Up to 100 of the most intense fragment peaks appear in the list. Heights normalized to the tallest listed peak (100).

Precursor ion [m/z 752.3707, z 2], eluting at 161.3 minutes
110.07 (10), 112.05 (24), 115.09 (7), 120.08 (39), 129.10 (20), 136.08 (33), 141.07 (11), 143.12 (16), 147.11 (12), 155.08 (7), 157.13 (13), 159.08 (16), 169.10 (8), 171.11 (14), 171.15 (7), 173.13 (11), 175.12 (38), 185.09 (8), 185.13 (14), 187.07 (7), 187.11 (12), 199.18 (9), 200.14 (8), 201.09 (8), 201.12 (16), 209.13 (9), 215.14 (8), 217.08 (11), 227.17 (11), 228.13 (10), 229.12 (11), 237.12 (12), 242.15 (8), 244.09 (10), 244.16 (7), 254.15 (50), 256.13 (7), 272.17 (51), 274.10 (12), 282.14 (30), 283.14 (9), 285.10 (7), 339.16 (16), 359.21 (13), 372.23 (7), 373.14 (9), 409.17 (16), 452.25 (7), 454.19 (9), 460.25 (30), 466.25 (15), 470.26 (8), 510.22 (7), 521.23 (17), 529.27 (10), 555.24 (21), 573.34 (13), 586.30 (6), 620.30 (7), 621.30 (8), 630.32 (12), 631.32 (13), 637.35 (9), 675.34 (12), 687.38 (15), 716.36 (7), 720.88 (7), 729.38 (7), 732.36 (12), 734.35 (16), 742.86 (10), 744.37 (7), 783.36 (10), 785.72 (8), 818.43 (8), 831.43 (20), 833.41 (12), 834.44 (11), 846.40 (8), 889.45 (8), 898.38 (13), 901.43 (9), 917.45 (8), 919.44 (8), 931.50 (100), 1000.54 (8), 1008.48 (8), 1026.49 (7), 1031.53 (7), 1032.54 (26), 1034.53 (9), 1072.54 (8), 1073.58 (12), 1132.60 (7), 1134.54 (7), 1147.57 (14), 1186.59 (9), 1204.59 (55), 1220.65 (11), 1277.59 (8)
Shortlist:
  E[Carbamidomethyl]LGDTPFNITSPR 0.55
  [Carbamidomethyl]-ELGDTPFNITSPR 0.25
The peaks do not settle the modification site.
What each peak is for the leading candidate:
175.12  y1
272.17  y2
359.21  y3
460.25  y4
573.34  y5
687.38  y6
834.44  y7
931.50  y8
466.25  y8++
1032.54  y9
1147.57  y10
1204.59  y11
1186.59  y11-H2O
282.14  b2-H2O
339.16  b3-H2O
454.19  b4-H2O
555.24  b5-H2O
1026.49  b9-H2O
159.08  a1
274.10  GDT internal
120.08  F immonium

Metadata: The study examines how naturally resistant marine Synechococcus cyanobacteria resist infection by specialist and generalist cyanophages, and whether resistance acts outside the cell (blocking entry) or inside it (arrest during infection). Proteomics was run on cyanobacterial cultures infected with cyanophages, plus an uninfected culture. Sample conditions: organism: Synechococcus; treatment: cyanophage infection. Proteins were proteolysed with trypsin. The instrument in this experiment was Q Exactive; ions were fragmented by HCD.